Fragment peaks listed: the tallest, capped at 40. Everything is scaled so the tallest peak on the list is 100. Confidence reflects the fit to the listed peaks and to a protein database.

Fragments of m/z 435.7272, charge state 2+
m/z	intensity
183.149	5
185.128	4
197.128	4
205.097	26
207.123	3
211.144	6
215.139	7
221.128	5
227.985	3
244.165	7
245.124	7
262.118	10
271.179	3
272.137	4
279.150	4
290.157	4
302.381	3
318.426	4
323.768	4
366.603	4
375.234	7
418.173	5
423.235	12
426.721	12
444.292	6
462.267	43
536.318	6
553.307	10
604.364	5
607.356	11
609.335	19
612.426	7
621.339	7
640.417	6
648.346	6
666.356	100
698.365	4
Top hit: GFGFSLSR - 99%
Modifications: none
Theoretical neutral mass: 869.4396 Da
Share of listed intensity explained: 60%
Backbone bonds with an ion: 4 of 7
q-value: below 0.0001
Protein: 1-phosphatidylinositol-4-phosphate 5-kinase (CTHT_0016710, G0S2C1)
Location: 868-875
Taxon: Chaetomium thermophilum
Observed mass: 869.440 Da
Ions assigned:
205.10	b2
245.12	y2-17
262.12	b3
375.23	y3
426.72	precursor-18^2
462.27	y4
609.34	y5
648.35	y6-18
666.36	y6

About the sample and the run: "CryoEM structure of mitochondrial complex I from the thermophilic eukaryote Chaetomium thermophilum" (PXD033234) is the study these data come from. Sample origin: Thermochaetoides thermophila. Recorded for this sample: material: purified mitochondrial complex I. Proteolytic enzyme: trypsin. Instrument used: Orbitrap Fusion Lumos. Fragmentation used: HCD.